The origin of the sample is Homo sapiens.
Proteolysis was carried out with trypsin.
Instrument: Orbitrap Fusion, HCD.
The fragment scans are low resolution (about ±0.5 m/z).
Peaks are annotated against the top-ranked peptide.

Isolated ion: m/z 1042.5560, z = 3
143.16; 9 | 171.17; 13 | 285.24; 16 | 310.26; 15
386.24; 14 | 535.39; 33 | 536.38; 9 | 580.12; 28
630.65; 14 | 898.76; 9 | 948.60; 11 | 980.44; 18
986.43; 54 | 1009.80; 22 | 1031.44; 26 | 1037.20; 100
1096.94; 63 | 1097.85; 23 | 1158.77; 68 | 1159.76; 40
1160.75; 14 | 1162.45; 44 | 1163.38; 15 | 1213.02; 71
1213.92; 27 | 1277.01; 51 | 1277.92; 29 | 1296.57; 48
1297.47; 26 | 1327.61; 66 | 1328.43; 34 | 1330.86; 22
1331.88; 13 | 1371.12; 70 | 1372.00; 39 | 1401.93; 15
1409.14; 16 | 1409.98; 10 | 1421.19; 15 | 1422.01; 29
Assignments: 310.26 is y2 +YK, 535.39 is y4 +PQ, 1158.77 is y10, 580.12 is y10^2, 630.65 is y11^2 +T, 1330.86 is y12 +A, 1401.93 is y13 +A, 1096.94 is y22^2, 1162.45 is y23^2 +M, 1213.02 is y24^2 +T, 1277.01 is y25^2 +Q, 1327.61 is y26^2 +T, 1371.12 is y27^2 +S, 1421.19 is y28^2 +T, 1009.80 is y30^3 +AN, 171.17 is b2 +VA, 285.24 is b3 +N, 386.24 is b4 +T, 898.76 is b19^2, 1296.57 is b27^2, 1409.14 is b29^2 +PQ, 143.16 is a2 or b3^2, 536.38 is y4 iso1, 1159.76 is y10 iso1, 1331.88 is y12 iso1
Peptide call: VANTSTQTMGPR[Dimethyl]PAAAAAAATPAVRTVPQYK, very low